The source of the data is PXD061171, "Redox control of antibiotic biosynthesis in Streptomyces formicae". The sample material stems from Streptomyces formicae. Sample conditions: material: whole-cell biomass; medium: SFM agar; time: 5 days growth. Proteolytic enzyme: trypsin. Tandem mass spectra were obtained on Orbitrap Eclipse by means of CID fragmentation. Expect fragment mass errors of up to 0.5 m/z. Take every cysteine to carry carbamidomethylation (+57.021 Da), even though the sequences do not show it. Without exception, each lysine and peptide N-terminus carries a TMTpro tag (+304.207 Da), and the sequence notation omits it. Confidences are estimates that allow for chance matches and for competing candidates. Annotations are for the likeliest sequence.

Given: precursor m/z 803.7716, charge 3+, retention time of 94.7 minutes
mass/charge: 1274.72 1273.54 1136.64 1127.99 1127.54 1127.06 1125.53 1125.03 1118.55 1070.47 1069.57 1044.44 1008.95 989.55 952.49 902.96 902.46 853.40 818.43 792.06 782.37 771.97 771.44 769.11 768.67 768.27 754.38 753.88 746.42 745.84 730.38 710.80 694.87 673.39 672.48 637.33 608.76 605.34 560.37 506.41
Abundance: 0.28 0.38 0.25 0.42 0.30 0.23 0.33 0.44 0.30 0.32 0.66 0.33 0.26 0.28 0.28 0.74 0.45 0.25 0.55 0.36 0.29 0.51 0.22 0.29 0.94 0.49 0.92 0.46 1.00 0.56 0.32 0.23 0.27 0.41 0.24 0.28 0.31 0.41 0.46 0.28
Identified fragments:
754.38  y(14)++
902.96  b(15)++
1069.57  y(10)
818.43  y(7)
560.37  b(3)
902.46  b(6)
605.34  y(5)
673.39  b(4)
1273.54  y(12)
1044.44  b(18)++
1070.47  y(10) iso1
608.76  y(11)++
1118.55  b(8)-H2O or b(19)++
637.33  y(12)++
506.41  y(4)
1274.72  y(12) iso1
989.55  b(7)
1008.95  b(17)++
853.40  b(14)++
1136.64  b(8)
710.80  y(13)++
Proposed sequence: IAALNDSFGFGGHNVVLAFR - 99%
PTMs: only the fixed ones
Calculated mass: 2408.2926 Da
Precursor error: +0.2 ppm
Matched intensity: 51%
Bonds covered: 13 of 19
Precursor neutral mass: 2408.293 Da